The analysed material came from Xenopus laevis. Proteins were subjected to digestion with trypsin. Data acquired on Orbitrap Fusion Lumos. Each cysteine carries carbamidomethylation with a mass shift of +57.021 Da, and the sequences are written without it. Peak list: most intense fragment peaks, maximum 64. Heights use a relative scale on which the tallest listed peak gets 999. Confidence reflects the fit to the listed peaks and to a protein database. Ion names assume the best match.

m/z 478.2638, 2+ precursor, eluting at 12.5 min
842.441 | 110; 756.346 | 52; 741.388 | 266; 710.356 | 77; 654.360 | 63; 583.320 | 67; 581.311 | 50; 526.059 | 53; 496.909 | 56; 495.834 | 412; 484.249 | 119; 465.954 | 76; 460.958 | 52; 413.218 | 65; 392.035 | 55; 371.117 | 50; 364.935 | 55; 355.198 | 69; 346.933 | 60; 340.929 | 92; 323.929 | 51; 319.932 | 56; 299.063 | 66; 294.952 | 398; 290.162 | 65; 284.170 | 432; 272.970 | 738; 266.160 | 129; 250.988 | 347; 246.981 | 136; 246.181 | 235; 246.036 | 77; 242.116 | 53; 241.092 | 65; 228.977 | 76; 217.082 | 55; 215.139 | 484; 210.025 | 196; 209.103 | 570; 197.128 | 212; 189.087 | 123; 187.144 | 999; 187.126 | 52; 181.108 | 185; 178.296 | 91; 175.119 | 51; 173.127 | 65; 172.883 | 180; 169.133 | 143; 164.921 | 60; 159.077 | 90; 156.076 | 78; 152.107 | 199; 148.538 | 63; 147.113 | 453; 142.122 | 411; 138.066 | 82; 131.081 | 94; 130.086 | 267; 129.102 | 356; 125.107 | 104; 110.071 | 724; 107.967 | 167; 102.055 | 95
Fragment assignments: 147.113: y1 +K, 284.170: y2 +H, 413.218: y3 +E, 484.249: y4 +A, 583.320: y5 +V, 654.360: y6 +A, 741.388: y7 +S, 842.441: y8 +T, 215.139: b2 +LT, 129.102: y1-H2O, 130.086: y1-NH3, 266.160: y2-H2O, 197.128: b2-H2O, 355.198: b4-H2O, 187.144: a2, 102.055: Imm-E, 110.071: Imm-H
Top candidate: LTSAVAEHK
Certainty: confident
Modified residues: none; Bonds covered: 8 of 8; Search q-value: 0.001